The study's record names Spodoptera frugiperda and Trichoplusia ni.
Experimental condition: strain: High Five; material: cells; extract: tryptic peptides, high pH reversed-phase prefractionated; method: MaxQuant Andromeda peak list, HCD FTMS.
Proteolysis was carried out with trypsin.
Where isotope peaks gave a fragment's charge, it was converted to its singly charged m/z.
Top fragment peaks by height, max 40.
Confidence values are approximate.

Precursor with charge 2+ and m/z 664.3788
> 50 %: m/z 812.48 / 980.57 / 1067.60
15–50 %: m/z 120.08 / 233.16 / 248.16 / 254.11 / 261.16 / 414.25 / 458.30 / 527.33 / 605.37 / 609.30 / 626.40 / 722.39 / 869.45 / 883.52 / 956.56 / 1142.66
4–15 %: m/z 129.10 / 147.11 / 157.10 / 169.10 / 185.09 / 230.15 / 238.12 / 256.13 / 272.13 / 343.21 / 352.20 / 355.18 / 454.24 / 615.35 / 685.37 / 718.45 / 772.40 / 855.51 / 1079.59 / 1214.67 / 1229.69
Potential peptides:
1. LFSPAWVLAAPR (99%)
Molecular formula: C65H98N16O14; Calculated monoisotopic mass: 1326.7448 Da; Bond coverage: 8 of 11; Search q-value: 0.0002; Observed mass: 1326.743 Da
Fragment annotation: 120.08 Imm-F; 157.10 internal SP-CO; 169.10 internal PA; 185.09 internal SP; 233.16 a2; 238.12 internal SPA-H2O; 256.13 internal SPA; 261.16 b2; 355.18 internal PAW; 414.25 y4; 527.33 y5; 626.40 y6; 812.48 y7; 883.52 y8; 980.57 y9; 1067.60 y10; 1214.67 y11